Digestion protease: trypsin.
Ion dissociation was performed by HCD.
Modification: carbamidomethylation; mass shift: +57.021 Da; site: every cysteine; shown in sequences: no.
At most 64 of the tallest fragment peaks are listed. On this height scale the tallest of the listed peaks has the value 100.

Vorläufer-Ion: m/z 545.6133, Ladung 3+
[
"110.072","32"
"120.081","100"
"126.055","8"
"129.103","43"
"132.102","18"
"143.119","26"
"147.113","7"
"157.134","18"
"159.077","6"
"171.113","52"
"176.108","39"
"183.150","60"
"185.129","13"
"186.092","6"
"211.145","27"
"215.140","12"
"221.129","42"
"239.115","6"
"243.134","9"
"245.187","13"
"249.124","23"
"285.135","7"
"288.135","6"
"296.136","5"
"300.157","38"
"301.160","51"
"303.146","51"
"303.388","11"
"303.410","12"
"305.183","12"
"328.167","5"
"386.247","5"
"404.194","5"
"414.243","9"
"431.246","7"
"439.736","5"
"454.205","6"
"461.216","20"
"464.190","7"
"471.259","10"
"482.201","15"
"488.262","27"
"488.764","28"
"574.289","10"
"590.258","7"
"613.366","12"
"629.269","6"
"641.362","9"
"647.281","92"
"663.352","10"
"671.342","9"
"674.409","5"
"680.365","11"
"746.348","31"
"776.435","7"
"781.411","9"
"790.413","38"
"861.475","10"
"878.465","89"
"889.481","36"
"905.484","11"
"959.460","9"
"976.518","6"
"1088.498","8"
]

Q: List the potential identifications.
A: FTGIKENVVGEGTHF (very strong, 99%)

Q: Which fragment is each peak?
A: imm. H 110.072, imm. F 120.081, a2 221.129, b2 249.124, y2-H2O 285.135, b3-H2O 288.135, internal GTH 296.136, y2 303.146, y3 404.194, y4 461.216, internal KENV 471.259, y5 590.258, y6-H2O 629.269, y6 647.281, y7 746.348, b7 790.413, b8 889.481, y9 959.460, y10 1088.498

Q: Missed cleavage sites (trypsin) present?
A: Number missed: 1, directly after K5.

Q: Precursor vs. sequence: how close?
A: The calculated m/z equals 545.6106; accordingly, the error equals +4.9 ppm.

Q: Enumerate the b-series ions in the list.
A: b2, b7 and b8.

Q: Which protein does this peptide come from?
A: Prohibitin 1 (Phb1, P24156), residues 42 to 56.